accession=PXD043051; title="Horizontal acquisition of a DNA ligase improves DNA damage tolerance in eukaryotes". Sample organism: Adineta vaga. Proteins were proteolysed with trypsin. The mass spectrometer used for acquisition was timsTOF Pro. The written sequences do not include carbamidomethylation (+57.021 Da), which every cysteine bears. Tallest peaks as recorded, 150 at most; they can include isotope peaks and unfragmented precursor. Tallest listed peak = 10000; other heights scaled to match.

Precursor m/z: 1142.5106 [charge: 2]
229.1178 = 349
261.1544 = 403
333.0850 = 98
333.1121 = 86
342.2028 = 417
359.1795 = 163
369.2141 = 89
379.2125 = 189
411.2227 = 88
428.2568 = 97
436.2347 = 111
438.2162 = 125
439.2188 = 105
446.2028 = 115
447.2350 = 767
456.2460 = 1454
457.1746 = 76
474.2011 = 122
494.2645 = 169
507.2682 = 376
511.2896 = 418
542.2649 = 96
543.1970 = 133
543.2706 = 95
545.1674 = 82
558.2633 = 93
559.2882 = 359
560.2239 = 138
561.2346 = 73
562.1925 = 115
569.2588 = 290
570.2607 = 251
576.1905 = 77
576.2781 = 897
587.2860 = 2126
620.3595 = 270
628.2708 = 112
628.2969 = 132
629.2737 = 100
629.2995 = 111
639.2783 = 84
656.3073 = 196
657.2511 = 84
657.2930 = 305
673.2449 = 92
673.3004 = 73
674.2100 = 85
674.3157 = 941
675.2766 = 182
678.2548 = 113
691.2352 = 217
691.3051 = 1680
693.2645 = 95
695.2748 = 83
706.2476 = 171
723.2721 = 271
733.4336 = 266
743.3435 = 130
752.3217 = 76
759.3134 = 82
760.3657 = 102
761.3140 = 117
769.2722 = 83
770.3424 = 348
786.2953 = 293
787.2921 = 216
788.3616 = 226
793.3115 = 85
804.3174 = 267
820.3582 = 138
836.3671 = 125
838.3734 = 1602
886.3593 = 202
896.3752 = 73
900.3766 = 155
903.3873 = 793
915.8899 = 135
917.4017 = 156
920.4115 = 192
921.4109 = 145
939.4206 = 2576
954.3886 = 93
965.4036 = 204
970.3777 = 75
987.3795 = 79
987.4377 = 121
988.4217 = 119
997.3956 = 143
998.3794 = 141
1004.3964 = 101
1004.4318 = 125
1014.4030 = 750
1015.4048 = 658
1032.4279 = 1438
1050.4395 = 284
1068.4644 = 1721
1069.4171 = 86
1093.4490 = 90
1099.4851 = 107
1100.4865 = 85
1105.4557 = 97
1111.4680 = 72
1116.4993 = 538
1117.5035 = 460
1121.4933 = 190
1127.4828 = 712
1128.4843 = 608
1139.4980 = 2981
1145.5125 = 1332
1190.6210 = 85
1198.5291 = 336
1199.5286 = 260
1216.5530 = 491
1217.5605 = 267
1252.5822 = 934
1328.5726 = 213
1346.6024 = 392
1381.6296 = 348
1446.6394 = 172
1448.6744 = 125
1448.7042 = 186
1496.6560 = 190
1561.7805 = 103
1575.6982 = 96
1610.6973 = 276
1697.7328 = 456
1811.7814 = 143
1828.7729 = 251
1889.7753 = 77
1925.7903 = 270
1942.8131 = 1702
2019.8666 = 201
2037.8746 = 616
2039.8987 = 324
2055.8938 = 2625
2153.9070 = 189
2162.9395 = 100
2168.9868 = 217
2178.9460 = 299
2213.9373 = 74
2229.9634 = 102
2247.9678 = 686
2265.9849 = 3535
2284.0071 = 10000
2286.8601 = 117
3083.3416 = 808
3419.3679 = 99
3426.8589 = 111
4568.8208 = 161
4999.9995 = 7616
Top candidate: DILKMSNDEIADTFDEWNK
How sure: highly likely, 90%
PTMs: none; Molecular formula: C99H150N24O36S; Calculated monoisotopic mass: 2283.0365 Da; Backbone bonds with an ion: 8 of 18; Neutral mass: 2283.007 Da
Fragment annotation: b2 229.1178, y2 261.1544, b3 342.2028, y3 447.2350, y4-H2O 558.2633, y4 576.2781, y5-H2O 673.3004, y5 691.3051, y6-H2O 820.3582, y6 838.3734, y7 939.4206